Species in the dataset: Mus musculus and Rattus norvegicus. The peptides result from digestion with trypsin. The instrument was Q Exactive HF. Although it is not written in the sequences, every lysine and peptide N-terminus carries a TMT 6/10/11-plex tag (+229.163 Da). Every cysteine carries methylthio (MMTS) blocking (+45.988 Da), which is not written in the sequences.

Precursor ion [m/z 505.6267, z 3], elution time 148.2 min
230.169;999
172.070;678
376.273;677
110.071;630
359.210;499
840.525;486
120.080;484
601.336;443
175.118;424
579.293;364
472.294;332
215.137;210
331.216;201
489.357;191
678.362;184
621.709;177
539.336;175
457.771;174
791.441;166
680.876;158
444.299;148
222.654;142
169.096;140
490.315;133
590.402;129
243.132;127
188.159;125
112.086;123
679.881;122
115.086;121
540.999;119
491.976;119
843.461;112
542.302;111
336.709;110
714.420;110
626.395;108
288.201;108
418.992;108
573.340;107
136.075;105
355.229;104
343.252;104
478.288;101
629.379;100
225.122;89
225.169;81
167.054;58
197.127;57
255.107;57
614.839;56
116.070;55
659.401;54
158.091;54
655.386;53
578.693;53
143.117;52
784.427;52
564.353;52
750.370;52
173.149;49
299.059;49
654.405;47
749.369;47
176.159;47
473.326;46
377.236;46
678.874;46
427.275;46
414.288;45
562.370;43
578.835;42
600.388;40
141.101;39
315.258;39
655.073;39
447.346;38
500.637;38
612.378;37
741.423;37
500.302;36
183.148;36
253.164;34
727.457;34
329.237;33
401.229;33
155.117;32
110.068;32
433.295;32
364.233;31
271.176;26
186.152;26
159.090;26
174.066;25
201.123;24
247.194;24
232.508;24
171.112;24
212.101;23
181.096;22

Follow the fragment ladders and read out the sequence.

The precursor has m/z 505.6267 and charge 3+, which gives a neutral mass of 1513.858 Da.

From a start of water plus a proton (19.018), the y ions read from the C-terminal end:
y1 175.118: +156.100 = R
y2 288.201: +113.083 = L/I
y3 444.299: +156.098 = R
From the last y ion up to MH+: 1070.57 = residues left unassigned

b ions, from the N-terminus, starting at a proton (1.007):
b1 359.210: +358.203 = E with the terminal +229.16
b2 472.294: +113.084 = L/I
b3 601.336: +129.042 = E
b4 714.420: +113.084 = L/I
b5 843.461: +129.041 = E

The complement of y 444.299 lies 228.11 from b 843.461: a gap, perhaps D + L/I, or E + V, or M + P

Putting the steps together: ELELE{228.11}RLR. This is not a full sequence. L is written for L/I.

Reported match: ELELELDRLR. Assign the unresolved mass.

LD weighs 228.111, for the gap of 228.11.
Its calculated mass is 1513.867 Da, and the precursor gives 1513.858.

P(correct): 0.99
Ions assigned: R-NH3 immonium (112.086); y1-NH3 (158.091); y1 (175.118); y3^2 (222.654); intact tag (230.169); y2-NH3 (271.176); y2 (288.201); a1 (331.216); y5^2 (336.709); b1 (359.210); y6^2 (401.229); y3-NH3 (427.275); y3 (444.299); y7^2 (457.771); b2 (472.294); y4-NH3 (542.302); a3 (573.340); y9^2 (578.835); b3 (601.336); y5-H2O (654.405); y5-NH3 (655.386); b4 (714.420); y6-NH3 (784.427); b5 (843.461)